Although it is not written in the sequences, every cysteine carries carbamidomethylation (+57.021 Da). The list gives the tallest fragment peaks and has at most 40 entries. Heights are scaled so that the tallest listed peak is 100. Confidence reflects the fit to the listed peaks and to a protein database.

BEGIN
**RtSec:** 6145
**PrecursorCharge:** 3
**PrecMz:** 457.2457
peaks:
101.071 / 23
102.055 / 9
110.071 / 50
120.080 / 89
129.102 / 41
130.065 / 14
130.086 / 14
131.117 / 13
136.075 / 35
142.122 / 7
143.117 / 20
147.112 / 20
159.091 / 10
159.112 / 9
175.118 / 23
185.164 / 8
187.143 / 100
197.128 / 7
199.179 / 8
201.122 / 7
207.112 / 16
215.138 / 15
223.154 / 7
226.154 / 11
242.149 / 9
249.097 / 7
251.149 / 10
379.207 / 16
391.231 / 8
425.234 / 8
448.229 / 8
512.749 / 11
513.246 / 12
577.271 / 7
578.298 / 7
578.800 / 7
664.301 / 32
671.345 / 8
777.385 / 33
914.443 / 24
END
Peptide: TILQHLSESWR 99%
Molecular formula: C61H96N18O18; Bonds covered: 7 of 10; Measured neutral mass: 1368.715 Da
Interpreted peaks:
  187.143 a_2+
  110.071 imm(H)
  777.385 y_6+
  664.301 y_5+
  914.443 y_7+
  101.071 imm(Q)
  175.118 y_1+
  379.207 LQH internal
  215.138 b_2+
  513.246 y_8-NH3++
  512.749 y_8-H2O++
  159.091 imm(W)
  251.149 HL internal
  242.149 LQ internal
  102.055 imm(E)
  448.229 y_3+
  578.800 y_9++ M+1
  197.128 b_2-H2O+
  223.154 HL-CO internal
  578.298 y_9++
  201.122 LS internal
  577.271 y_4+

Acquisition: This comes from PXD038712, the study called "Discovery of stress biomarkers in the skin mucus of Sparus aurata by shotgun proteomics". Source species: Sparus aurata. Sample conditions: material: skin mucus; treatment: hypoxia. Digestion: trypsin. Data acquired on Q Exactive.